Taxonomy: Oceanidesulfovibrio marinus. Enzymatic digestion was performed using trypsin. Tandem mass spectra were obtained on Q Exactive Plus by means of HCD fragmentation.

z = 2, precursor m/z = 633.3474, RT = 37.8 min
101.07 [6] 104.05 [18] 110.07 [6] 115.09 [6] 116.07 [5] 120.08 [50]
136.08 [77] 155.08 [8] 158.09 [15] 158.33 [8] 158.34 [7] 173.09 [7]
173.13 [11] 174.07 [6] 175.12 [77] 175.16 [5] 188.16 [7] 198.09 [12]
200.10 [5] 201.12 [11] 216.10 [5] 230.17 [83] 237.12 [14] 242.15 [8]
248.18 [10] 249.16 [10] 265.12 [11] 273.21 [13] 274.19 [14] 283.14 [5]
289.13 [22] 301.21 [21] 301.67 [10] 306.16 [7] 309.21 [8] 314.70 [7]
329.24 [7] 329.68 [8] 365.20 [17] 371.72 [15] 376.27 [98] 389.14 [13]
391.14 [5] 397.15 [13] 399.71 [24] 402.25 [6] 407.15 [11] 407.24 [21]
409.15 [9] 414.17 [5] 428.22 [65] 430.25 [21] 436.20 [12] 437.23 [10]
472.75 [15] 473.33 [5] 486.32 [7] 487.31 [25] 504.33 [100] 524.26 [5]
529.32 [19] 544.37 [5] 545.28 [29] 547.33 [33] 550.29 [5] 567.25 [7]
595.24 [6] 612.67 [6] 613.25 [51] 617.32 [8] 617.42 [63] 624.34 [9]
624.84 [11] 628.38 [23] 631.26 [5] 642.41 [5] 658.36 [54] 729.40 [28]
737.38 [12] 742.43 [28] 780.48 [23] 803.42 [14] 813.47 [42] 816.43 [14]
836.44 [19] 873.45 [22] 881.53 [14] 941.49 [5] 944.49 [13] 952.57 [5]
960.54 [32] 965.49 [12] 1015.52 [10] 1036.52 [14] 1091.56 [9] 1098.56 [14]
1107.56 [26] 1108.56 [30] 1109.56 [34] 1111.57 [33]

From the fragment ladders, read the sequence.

With a charge of 2+, the precursor at m/z 633.3474 amounts to 1264.680 Da as a neutral molecule.

Starting from water plus a proton (19.018), the y series reads from the C-terminus:
y1 175.12: +156.10 = R
y2 306.16: +131.04 = M
y4 524.26: +218.10 = a gap, perhaps A + F
y6 737.38: +213.12 = a gap, perhaps G + R, or N + V
y7 836.44: +99.06 = V
y8 965.49: +129.05 = E
Delta mass, final y ion to intact peptide (MH+): 300.20 = A with the terminal +229.16

Beginning at a proton (1.007), read the b ions from the N-terminus:
b1 301.21: +300.20 = A with the terminal +229.16
b2 430.25: +129.04 = E
b3 529.32: +99.07 = V
b4 628.38: +99.06 = V
b5 742.43: +114.05 = N
b6 813.47: +71.04 = A
b7 960.54: +147.07 = F
From: last b ion; to: whole peptide (MH+ - H2O); difference: 287.14 = a gap, perhaps M + R, or T + W

The matched sequence, (+229.16)-AEVVNAFMR, has a theoretical mass of 1264.680 Da.

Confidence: firm, 99%
Annotation: 104.05 = immonium M, 120.08 = immonium F, 158.09 = y1-NH3, 175.12 = y1, 230.17 = cleaved tag, 273.21 = a1, 289.13 = y2-NH3, 301.21 = b1, 306.16 = y2, 402.25 = a2, 430.25 = b2, 436.20 = y3-NH3, 524.26 = y4, 529.32 = b3, 624.34 = precursor-H2O 2+, 624.84 = precursor-NH3 2+, 628.38 = b4, 737.38 = y6, 742.43 = b5, 813.47 = b6, 836.44 = y7, 960.54 = b7, 965.49 = y8